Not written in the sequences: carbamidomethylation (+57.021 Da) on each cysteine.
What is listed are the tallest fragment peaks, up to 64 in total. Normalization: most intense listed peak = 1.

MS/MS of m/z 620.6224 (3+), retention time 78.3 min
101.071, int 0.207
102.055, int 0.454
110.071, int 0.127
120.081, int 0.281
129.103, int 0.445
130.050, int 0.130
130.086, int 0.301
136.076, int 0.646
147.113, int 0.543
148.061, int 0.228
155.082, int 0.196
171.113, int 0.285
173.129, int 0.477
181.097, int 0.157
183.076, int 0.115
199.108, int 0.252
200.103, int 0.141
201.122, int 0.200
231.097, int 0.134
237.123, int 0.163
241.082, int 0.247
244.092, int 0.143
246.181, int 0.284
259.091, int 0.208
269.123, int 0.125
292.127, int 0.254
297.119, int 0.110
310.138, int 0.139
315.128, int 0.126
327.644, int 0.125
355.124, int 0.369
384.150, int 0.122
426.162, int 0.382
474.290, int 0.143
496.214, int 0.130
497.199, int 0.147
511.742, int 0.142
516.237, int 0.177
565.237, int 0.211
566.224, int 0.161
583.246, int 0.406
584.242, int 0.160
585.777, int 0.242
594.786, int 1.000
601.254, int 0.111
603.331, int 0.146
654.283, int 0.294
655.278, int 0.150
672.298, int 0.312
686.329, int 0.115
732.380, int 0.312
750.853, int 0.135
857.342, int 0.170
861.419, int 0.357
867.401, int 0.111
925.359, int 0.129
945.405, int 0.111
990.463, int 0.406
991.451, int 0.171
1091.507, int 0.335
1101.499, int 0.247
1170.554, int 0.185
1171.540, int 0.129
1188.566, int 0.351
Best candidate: QADGAASAPTEEEEEVVK
P(correct): 99%
Formula: C76H122N20O34
Theoretical neutral mass: 1858.8432 Da
Precursor mass error: +1.1 ppm
Measured neutral mass: 1858.845 Da
Labelled peaks:
101.07: a1
102.06: imm E
129.10: y1-H2O
130.09: y1-NH3
147.11: y1
171.11: internal-PT-CO
173.13: y3^2+
181.10: internal-PT-H2O
183.08: b2-NH3
199.11: internal-PT
200.10: b2
231.10: internal-TE
241.08: internal-EE-H2O
244.09: internal-ADG
246.18: y2
259.09: internal-EE
297.12: b3-H2O
315.13: b3
355.12: b4-NH3
426.16: b5-NH3
474.29: y4
496.21: b6-H2O
497.20: b6-NH3
583.25: b7-H2O
585.78: y10-H2O^2+
594.79: y10^2+
601.25: b7
603.33: y5
654.28: b8-H2O
655.28: b8-NH3
672.30: b8
732.38: y6
861.42: y7
990.46: y8
1091.51: y9
1170.55: y10-H2O
1171.54: y10-NH3
1188.57: y10

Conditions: The sample was prepared from Homo sapiens. Conditions of this sample: material: colorectal tissue, microdissected cells (FFPE); clinical group: adenoma. Digestion was done with trypsin. Fragmented using HCD.